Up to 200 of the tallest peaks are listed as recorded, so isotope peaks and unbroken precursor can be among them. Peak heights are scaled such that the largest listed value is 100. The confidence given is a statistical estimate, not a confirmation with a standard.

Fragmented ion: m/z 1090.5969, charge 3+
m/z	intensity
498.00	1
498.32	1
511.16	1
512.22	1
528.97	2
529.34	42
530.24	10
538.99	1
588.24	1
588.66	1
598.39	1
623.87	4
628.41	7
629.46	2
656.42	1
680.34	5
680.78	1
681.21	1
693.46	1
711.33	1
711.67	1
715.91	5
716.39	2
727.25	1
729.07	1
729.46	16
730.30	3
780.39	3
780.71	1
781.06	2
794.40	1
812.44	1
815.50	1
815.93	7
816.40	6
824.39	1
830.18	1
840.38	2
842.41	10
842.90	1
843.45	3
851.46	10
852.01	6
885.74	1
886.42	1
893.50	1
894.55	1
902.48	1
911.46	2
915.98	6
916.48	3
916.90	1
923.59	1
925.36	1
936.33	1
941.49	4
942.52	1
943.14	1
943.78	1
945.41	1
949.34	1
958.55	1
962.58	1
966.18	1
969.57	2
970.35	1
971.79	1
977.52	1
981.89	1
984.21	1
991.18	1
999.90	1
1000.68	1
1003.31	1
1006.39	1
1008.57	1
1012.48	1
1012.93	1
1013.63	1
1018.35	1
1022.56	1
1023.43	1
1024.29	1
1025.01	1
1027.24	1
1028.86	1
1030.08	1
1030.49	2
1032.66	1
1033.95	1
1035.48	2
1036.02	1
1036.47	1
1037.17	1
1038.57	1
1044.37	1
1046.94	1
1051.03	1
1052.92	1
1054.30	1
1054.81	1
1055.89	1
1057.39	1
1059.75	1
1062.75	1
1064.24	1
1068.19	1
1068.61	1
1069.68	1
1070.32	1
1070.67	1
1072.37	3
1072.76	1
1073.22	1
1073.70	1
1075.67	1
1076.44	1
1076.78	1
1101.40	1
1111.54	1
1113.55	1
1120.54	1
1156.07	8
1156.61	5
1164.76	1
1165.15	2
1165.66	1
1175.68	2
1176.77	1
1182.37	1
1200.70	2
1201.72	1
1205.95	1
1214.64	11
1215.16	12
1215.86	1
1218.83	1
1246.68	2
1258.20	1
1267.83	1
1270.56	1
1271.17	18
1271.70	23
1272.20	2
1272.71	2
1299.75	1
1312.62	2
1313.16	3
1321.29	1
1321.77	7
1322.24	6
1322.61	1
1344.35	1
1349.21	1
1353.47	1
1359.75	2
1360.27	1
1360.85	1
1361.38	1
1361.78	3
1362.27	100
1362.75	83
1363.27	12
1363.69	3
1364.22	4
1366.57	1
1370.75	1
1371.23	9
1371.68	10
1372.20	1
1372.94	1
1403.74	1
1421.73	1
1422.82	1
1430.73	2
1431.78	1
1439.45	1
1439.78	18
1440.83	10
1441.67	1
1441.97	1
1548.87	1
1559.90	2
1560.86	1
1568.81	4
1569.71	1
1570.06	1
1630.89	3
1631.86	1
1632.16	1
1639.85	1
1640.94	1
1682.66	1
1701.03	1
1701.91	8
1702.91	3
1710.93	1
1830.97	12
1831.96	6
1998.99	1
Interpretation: [TMTpro]-GDQGTTLVVALAEAAEPAASTAVITVPWAR
Confidence in the match: 0.99
Could also be: -
Modifications: a TMTpro tag on the N-terminus; Formula: C139[13C]7H238N36[15N]2O46; Calculated monoisotopic mass: 3268.7628 Da; Error: +1.9 ppm; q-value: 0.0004; Protein: aminodeoxychorismate lyase (KY5_1331c, A0A291Q3R9); Organism: Streptomyces formicae; Observed mass: 3268.769 Da; Order not shown by the fragments: G1-V9, P17-A18, S20-A22, P27-R30
Peaks accounted for: 529.34 is y4, 530.24 is y4 13C, 623.87 is b10^2, 628.41 is y5, 629.46 is y5 13C, 680.34 is b11^2, 715.91 is b12^2, 729.46 is y6, 730.30 is y6 13C, 780.39 is b13^2, 815.93 is b14^2, 842.41 is y7, 851.46 is b15^2, 915.98 is b16^2, 941.49 is y8, 942.52 is y8 13C, 1035.48 is b19^2, 1156.07 is b22-H2O^2, 1175.68 is b9, 1176.77 is b9 13C, 1200.70 is y11, 1201.72 is y11 13C, 1214.64 is b23^2, 1271.17 is b24^2, 1271.70 is y12, 1312.62 is b25-H2O^2, 1321.77 is b25^2, 1359.75 is b11, 1362.27 is b26-H2O^2, 1371.68 is b26^2, 1439.78 is y14, 1440.83 is y14 13C, 1559.90 is b13, 1560.86 is b13 13C, 1568.81 is y15, 1569.71 is y15 13C, 1630.89 is b14, 1631.86 is b14 13C, 1701.91 is b15, 1702.91 is b15 13C, 1830.97 is b16, 1831.96 is b16 13C

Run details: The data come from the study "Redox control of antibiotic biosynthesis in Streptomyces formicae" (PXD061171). Taxonomy: Streptomyces formicae. Experimental condition: material: whole-cell biomass; medium: SFM agar; time: 5 days growth. Digestion of the proteins employed trypsin. Which instrument and fragmentation? Orbitrap Eclipse and CID. Expect fragment mass errors of up to 0.5 m/z.